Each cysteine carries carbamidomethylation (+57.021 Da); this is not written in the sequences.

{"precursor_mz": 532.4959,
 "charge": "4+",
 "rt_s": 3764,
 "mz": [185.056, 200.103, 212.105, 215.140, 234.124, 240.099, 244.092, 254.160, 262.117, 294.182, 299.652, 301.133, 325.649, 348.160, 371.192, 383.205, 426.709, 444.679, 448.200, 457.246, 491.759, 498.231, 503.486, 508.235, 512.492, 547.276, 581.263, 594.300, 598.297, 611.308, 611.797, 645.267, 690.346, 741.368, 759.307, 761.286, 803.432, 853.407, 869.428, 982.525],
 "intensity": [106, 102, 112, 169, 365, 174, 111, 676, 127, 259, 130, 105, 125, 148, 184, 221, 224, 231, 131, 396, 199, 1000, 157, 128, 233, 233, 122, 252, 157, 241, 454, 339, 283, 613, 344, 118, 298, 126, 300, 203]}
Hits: {"RPEDM(ox)NEQELQFHYFK": "99%"}
Modifications: oxidation on M5 | Formula: C94H135N25O30S | Monoisotopic mass: 2125.9527 Da | Matched intensity: 67% | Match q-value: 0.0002 | Neutral mass: 2125.954 Da | Order not shown by the fragments: R1-P2, Q8-E9, F15-K16
Fragment annotation:
y2: 294.182
y3: 457.246
y4: 594.300
y5: 741.368
y5++: 371.192
y6: 869.428
y7: 982.525
y7++: 491.759
b2: 254.160
b3: 383.205
b4: 498.231
b5: 645.267
b6: 759.307
b7++: 444.679
y6-NH3++: 426.709
y8-H2O++: 547.276
y9-H2O++: 611.308
y9-NH3++: 611.797
internal NE: 244.092
internal FHY: 448.200

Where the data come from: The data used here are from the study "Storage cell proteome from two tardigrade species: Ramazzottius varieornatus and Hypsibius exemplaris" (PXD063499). The study covers Ramazzottius varieornatus and Hypsibius exemplaris. Recorded for this sample: material: storage cells; treatment: starved 48 h. Cleaved with trypsin. Tandem mass spectra were obtained on Orbitrap Exploris 480 by means of HCD fragmentation.